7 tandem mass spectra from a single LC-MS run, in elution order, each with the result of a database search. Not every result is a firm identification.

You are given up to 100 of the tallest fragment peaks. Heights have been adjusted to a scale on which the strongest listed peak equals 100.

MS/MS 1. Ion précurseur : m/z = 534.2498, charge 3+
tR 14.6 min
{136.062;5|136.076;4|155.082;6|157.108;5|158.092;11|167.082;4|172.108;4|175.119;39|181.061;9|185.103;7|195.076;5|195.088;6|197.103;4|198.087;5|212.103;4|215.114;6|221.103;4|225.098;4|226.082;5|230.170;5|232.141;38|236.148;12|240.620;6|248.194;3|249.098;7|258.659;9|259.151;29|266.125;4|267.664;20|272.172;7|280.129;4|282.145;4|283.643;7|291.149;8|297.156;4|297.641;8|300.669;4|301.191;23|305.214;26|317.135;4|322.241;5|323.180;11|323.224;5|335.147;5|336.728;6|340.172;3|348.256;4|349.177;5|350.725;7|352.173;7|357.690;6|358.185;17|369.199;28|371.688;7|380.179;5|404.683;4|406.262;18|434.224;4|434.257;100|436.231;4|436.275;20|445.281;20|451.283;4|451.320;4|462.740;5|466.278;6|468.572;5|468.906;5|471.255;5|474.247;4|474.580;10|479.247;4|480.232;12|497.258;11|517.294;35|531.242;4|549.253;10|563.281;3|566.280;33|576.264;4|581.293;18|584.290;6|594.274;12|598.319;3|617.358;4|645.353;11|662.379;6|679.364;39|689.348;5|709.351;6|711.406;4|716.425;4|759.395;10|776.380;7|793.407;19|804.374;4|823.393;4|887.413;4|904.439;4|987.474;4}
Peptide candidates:
  (tmtpro)-EM(ox)QNLS(ph)QHGR isolated at M+1 (0.99)
Theoretical neutral mass: 1598.7197 Da
Backbone bonds with an ion: 8 of 9
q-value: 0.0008
Source protein: Secretory carrier-associated membrane protein 1 (Scamp1, Q8K021)
Order taken from the database: L5-S6
Peak assignments:
- 157.11: y1-H2O+
- 158.09: y1-NH3+
- 175.12: y1+
- 185.10: y3++
- 195.09: int HG
- 215.11: y2-NH3+
- 232.14: y2+
- 240.62: y4-NH3++
- 266.13: int QH
- 283.64: y5-H3PO4++
- 305.21: tag ion
- 352.17: y3-NH3+
- 369.20: y3+
- 406.26: a1+
- 434.26: b1+
- 479.25: y4-H2O+
- 480.23: y4-NH3+
- 497.26: y4+
- 517.29: b2-CH4SO+
- 563.28: b2-H2O+
- 566.28: y5-H3PO4+
- 581.29: b2+
- 645.35: b3-CH4SO+
- 679.36: y6-H3PO4+
- 709.35: b3+
- 759.40: b4-CH4SO+
- 793.41: y7-H3PO4+
- 823.39: b4+

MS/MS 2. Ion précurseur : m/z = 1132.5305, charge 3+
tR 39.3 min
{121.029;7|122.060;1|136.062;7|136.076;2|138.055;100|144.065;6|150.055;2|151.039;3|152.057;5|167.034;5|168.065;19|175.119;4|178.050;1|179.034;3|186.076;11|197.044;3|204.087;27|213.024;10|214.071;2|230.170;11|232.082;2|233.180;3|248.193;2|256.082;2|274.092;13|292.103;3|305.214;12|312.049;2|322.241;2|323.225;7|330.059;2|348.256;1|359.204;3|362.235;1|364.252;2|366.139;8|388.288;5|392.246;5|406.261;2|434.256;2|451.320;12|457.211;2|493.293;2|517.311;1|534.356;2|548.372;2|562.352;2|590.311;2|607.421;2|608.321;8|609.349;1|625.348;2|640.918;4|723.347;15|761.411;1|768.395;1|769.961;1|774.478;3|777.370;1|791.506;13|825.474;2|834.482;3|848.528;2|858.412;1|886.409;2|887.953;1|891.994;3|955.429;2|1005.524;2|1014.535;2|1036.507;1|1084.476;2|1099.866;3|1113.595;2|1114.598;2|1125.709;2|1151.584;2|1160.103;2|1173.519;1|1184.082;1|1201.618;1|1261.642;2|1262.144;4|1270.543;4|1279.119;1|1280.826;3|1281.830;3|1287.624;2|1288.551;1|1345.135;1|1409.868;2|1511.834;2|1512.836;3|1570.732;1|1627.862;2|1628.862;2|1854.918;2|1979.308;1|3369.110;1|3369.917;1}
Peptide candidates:
  (tmtpro)-STDDYS(ph)EADEDDEEEGK(tmtpro)PSRK(tmtpro) isolated at M+1 (0.99)
Theoretical neutral mass: 3393.5555 Da
Backbone bonds with an ion: 13 of 20
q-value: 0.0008
Source protein: Remodeling and spacing factor 1 (Rsf1, E9PWW9)
Order taken from the database: S6-D11, G16-K17, P18-S19
Peak assignments:
- 136.08: immonium Y
- 305.21: tag ion
- 364.25: a1+
- 392.25: b1+
- 451.32: y1+
- 493.29: b2+
- 590.31: b3-H2O+
- 607.42: y2+
- 608.32: b3+
- 640.92: y6++
- 723.35: b4+
- 769.96: y8++
- 774.48: y4-NH3+
- 791.51: y4+
- 825.47: y9-H2O++
- 834.48: y9++
- 858.41: a5+
- 886.41: b5+
- 891.99: y10++
- 955.43: b6-H3PO4+
- 1005.52: y12-NH3++
- 1084.48: b7-H3PO4+
- 1270.54: b9-H3PO4+
- 1280.83: y6+
- 1281.83: y6+ iso1
- 1287.62: y17-H3PO4++
- 1345.14: y18-H3PO4++
- 1409.87: y7+

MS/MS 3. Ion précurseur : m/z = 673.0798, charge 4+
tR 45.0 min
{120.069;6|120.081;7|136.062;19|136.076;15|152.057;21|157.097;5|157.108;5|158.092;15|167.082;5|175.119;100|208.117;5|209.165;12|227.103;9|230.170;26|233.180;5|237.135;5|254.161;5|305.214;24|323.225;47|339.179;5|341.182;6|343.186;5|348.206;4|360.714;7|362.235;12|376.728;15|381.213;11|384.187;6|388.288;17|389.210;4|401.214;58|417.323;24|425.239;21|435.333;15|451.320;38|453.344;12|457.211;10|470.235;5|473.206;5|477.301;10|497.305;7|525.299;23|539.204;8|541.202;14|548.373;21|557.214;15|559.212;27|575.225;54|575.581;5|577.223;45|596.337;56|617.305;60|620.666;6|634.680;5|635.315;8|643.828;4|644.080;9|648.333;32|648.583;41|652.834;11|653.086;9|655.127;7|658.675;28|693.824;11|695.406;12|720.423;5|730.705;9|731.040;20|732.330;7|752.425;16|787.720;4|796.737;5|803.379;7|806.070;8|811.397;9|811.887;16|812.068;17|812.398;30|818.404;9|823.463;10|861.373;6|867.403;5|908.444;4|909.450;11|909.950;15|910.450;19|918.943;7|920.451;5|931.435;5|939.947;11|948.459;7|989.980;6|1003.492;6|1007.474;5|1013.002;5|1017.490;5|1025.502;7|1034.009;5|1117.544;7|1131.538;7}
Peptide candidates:
  (tmtpro)-GYAVGAQPRPSANREDFS(ph)PER isolated at M+1 (0.95)
Theoretical neutral mass: 2687.2778 Da
Backbone bonds with an ion: 9 of 20
Source protein: E3 ubiquitin-protein ligase RBBP6 (Rbbp6, P97868)
Order taken from the database: Q7-D16, F17-S18, P19-E20
Peak assignments:
- 120.08: immonium F
- 136.08: immonium Y
- 157.11: y1-H2O+
- 158.09: y1-NH3+
- 175.12: y1+
- 305.21: tag ion
- 362.24: b1+
- 384.19: y3-NH3+
- 401.21: y3+
- 470.24: y4-H3PO4+
- 497.31: a2+
- 525.30: b2+
- 596.34: b3+
- 617.31: y5-H3PO4+
- 648.33: prec-H3PO4++++
- 648.58: prec-H3PO4++++ iso1
- 658.68: b16+++
- 693.82: y12-H3PO4++
- 695.41: b4+
- 732.33: y6-H3PO4+
- 752.43: b5+
- 823.46: b6+
- 861.37: y7-H3PO4+
- 948.46: y17-H3PO4++

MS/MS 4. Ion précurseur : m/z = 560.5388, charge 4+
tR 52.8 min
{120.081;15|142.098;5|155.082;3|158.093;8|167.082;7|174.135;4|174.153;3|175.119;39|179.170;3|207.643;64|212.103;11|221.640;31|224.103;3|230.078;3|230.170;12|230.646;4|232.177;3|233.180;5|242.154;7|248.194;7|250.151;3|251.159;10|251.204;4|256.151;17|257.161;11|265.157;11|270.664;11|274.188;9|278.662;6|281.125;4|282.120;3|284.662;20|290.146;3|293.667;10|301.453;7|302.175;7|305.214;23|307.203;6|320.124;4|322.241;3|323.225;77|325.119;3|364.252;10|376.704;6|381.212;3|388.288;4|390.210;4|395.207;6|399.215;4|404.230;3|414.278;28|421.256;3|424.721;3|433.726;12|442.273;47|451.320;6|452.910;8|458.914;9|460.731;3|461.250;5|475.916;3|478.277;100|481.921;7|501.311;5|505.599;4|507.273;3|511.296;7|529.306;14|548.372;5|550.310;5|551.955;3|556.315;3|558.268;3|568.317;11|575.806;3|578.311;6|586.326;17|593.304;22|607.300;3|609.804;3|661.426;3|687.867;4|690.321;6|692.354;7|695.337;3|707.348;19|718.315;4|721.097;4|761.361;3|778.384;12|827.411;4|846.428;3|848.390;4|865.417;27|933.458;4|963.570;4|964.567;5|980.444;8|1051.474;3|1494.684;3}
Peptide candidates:
  (tmtpro)-HSGTSK(tmtpro)SS(ph)SLPSYGR (0.40)
  (tmtpro)-HSGTSK(tmtpro)SSS(ph)LPSYGR (0.25)
  (tmtpro)-HSGTSK(tmtpro)S(ph)SSLPSYGR (0.15)
  (tmtpro)-HSGTS(ph)K(tmtpro)SSSLPSYGR (0.10)
Localization is not certain.
Source protein: Dematin (Dmtn, Q9WV69)
Peak assignments under the best match:
- 158.09: y1-NH3+
- 175.12: y1+
- 221.64: b1++
- 256.15: b2-H2O++
- 265.16: b2++
- 284.66: b3-H2O++
- 290.15: y5++
- 293.67: b3++
- 305.21: tag ion
- 390.21: y7++
- 395.21: y3+
- 414.28: a1+
- 424.72: y8-H3PO4++
- 442.27: b1+
- 501.31: a2+
- 511.30: b2-H2O+
- 529.31: b2+
- 568.32: b3-H2O+
- 586.33: b3+
- 827.41: y12++

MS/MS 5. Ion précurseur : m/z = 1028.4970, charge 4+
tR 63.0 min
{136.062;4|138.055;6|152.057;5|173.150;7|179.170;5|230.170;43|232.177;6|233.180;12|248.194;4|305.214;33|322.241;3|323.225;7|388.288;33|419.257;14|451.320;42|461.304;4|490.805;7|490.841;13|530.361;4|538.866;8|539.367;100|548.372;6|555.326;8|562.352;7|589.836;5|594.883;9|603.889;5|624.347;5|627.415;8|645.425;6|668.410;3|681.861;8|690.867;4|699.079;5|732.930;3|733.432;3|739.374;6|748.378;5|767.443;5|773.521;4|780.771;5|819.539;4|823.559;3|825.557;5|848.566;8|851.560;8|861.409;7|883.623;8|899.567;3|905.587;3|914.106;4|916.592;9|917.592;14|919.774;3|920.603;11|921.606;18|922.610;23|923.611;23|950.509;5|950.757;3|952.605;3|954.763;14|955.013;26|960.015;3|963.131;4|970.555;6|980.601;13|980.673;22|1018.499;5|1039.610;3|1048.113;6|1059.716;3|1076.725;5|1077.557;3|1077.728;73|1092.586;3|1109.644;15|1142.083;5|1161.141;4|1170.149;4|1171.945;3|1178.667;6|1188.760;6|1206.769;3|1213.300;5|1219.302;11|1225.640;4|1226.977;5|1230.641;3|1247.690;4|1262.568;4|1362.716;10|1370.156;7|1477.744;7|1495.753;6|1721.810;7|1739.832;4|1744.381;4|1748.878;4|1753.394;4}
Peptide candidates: unidentified

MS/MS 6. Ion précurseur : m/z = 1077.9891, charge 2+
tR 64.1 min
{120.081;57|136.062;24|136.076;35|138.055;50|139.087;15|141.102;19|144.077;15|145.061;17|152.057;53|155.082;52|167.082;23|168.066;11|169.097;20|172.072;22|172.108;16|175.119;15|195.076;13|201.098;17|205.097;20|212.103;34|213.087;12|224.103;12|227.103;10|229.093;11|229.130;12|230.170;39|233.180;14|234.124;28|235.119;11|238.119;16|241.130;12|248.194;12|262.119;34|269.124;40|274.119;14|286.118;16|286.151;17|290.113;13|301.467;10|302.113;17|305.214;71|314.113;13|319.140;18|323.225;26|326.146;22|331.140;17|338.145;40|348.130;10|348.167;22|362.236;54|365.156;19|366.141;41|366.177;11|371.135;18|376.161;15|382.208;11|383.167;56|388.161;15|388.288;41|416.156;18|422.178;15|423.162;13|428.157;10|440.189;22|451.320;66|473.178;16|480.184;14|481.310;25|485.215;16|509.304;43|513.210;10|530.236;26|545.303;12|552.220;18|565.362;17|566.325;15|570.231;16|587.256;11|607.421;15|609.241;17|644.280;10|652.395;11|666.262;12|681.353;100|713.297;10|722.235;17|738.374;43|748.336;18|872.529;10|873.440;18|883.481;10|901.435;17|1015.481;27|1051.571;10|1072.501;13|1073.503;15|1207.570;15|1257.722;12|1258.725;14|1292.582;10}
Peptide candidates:
  (tmtpro)-GFGDGYNGYGGGPGGGNFGGS (0.60)
Peak assignments:
- 120.08: immonium F
- 136.08: immonium Y
- 145.06: y2-H2O+
- 172.07: int GGG
- 212.10: int GGP
- 229.09: int GGN
- 262.12: int FGG
- 269.12: int GGGP
- 305.21: tag ion
- 319.14: int GNF
- 362.24: b1+
- 376.16: int GGNF
- 383.17: int PGGGN
- 481.31: a2+
- 509.30: b2+
- 530.24: int PGGGNF
- 566.33: b3+
- 681.35: b4+
- 738.37: b5+
- 873.44: a6+
- 901.44: b6+
- 1015.48: b7+
- 1072.50: b8+
- 1073.50: b8+ iso1
- 1292.58: b10+

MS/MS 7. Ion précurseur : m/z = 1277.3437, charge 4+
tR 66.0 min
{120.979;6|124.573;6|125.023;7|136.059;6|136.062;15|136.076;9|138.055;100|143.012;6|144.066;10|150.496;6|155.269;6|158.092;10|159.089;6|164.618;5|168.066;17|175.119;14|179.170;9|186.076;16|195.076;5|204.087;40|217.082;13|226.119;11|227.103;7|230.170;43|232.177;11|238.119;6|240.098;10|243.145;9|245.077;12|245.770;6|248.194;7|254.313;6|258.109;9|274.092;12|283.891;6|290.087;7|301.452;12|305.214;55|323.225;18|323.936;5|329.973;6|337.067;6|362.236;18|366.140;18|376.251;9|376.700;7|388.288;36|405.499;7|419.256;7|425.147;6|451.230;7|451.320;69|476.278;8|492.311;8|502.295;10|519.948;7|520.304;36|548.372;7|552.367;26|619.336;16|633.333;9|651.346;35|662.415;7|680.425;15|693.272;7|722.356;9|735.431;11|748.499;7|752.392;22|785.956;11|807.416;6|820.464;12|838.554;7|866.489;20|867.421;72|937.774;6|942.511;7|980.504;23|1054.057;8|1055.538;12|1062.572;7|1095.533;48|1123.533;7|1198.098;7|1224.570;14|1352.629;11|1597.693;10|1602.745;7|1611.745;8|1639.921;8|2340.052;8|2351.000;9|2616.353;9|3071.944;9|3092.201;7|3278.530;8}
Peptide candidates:
  (tmtpro)-GGTMTDLDEQDDESM(ox)ETTGK(tmtpro)DEDENS(ph)TGNK(tmtpro)GEQTK(tmtpro) isolated at M+1 (0.70)
  (tmtpro)-GGTMTDLDEQDDESM(ox)ETTGK(tmtpro)DEDEN(deam)S(ph)TGNK(tmtpro)GEQTK(tmtpro) (0.10)
  (tmtpro)-GGTMTDLDEQDDESM(ox)ETTGK(tmtpro)DEDENST(ph)GNK(tmtpro)GEQTK(tmtpro) isolated at M+1 (0.10)
Source protein: SWI/SNF complex subunit SMARCC2 (Smarcc2, Q6PDG5)
Peak assignments under the best match:
- 305.21: tag ion
- 362.24: b1+
- 419.26: b2+
- 451.32: y1+
- 492.31: a3+
- 502.30: b3-H2O+
- 520.30: b3+
- 552.37: y2+
- 633.33: b4-H2O+
- 651.35: b4+
- 662.42: y3-H2O+
- 680.43: y3+
- 735.43: y8++
- 752.39: b5+
- 785.96: y9++
- 820.46: y10-H3PO4++
- 866.49: y5+
- 867.42: b6+
- 980.50: b7+
- 1095.53: b8+
- 1224.57: b9+
- 1352.63: b10+
- 1639.92: y10-H3PO4+

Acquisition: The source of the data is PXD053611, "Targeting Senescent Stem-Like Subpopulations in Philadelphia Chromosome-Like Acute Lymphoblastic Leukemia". Sample organism: Mus musculus. The study looks for mechanisms of therapeutic escape in CRLF2-rearranged Ph-like acute lymphoblastic leukemia patient-derived xenografts treated in vivo with the JAK inhibitor ruxolitinib. Leukemia cells harvested at five treatment timepoints from two xenograft models were combined in one TMT16 phosphoproteomics pool. The pool was fractionated, and each run is one fraction. Peptides were produced with trypsin as the protease. Instrument and fragmentation method: Q Exactive HF, HCD.